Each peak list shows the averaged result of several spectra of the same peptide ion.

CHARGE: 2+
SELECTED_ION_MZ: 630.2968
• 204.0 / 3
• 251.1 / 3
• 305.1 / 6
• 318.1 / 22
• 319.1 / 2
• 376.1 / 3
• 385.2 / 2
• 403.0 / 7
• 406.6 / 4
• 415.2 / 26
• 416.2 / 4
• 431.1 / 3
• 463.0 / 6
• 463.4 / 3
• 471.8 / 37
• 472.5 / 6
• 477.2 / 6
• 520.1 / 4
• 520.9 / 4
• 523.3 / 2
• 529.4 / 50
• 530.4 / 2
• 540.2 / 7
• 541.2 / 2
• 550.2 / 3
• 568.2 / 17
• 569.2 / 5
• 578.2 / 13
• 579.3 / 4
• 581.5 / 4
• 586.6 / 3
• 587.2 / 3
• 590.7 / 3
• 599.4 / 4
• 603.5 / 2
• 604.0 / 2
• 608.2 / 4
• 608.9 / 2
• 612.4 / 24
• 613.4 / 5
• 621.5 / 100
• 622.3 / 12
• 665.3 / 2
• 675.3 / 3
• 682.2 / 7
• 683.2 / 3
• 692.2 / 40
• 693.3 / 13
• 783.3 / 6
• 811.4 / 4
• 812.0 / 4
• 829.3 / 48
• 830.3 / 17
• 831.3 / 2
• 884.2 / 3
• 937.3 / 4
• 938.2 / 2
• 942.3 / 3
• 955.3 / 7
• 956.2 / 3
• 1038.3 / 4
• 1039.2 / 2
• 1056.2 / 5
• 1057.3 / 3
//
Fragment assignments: y2 204.0 | y3 305.1 | b3 318.1 | y4 376.1 | y8^2 415.2 | b4 431.1 | y9^2 471.8 | y5 477.2 | y10^2 529.4 | a5 540.2 | b5-H2O 550.2 | b5 568.2 | b5 isotope 569.2 | y6 578.2 | y6 isotope 579.3 | precursor-H2O^2 621.5 | y7-NH3 675.3 | b6 682.2 | b6 isotope 683.2 | y7 692.2 | y7 isotope 693.3 | b7 783.3 | y8-H2O 811.4 | y8 829.3 | y8 isotope 830.3 | b8 884.2 | b9-H2O 937.3 | b9-H2O isotope 938.2 | b9 955.3 | b9 isotope 956.2 | b10-H2O 1038.3 | b10-H2O isotope 1039.2
Proposed sequence: SDDIHNTTATGK [very high]
Modifications: none | Molecular formula: C50H82N16O22 | Monoisotopic mass: 1258.5790 Da | Share of listed intensity explained: 77% | Bonds covered: 9 of 11 | Protein: Catalase-peroxidase (katG, P13029) | Protein positions: 4-15

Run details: In terms of species, the sample is from Escherichia coli. Fragmented using CID. Fragments were measured at unit resolution, so match them within 0.5 m/z.